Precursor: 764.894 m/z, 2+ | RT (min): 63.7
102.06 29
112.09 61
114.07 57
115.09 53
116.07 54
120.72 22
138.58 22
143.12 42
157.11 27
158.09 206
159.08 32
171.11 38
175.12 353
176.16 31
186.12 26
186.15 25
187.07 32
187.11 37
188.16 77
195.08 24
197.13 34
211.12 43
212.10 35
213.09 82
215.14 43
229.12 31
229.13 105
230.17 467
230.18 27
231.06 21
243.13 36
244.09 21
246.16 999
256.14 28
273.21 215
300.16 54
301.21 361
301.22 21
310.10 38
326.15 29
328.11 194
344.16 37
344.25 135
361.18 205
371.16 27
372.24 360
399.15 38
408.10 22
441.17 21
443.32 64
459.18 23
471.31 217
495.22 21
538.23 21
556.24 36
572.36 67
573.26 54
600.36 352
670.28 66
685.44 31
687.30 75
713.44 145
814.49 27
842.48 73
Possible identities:
1. [+229.1629]-AAVELENPDDAR, probability 99%
Mods: a TMT 6/10/11-plex tag on the N-terminus
Calculated monoisotopic mass: 1527.7732 Da
Source protein: Pre-mRNA-processing factor 6 (Prp6, Q9VVU6)
Position in protein: 399-410
Organism: Drosophila melanogaster
Measured neutral mass: 1527.773 Da
Order not fixed by the main ion series: P8-D9
Marked peaks: 102.06 = immonium E | 112.09 = immonium R-NH3 | 143.12 = internal AV-CO | 157.11 = y(1)-H2O | 158.09 = y(1)-NH3 | 159.08 = internal DA-CO | 171.11 = internal AV | 175.12 = y(1) | 187.07 = internal DA | 212.10 = internal NP | 213.09 = internal PD | 215.14 = internal EL-CO | 229.12 = internal VE | 229.13 = y(2)-NH3 | 230.17 = cleaved tag | 231.06 = internal DD | 243.13 = internal EL | 244.09 = internal EN | 246.16 = y(2) | 273.21 = a(1) | 300.16 = internal AVE | 301.21 = b(1) | 328.11 = internal PDD | 344.16 = y(6)++ | 344.25 = a(2) | 361.18 = y(3) | 372.24 = b(2) | 399.15 = internal PDDA | 443.32 = a(3) | 459.18 = y(4)-NH3 | 471.31 = b(3) | 556.24 = y(5)-NH3 | 572.36 = a(4) | 573.26 = y(5) | 600.36 = b(4) | 670.28 = y(6)-NH3 | 685.44 = a(5) | 687.30 = y(6) | 713.44 = b(5) | 814.49 = a(6) | 842.48 = b(6)

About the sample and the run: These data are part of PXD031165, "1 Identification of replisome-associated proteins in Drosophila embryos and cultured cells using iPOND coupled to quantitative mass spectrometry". The biological material was derived from Drosophila melanogaster. Conditions of this sample: material: whole embryos; time: 3-5 h after egg laying (post-MZT); extract: iPOND streptavidin pull-down of EdU-labelled nascent chromatin; multiplexed conditions: EdU pulse and thymidine chase replicates. Digestion was done with trypsin. The experiment used HCD for fragmentation.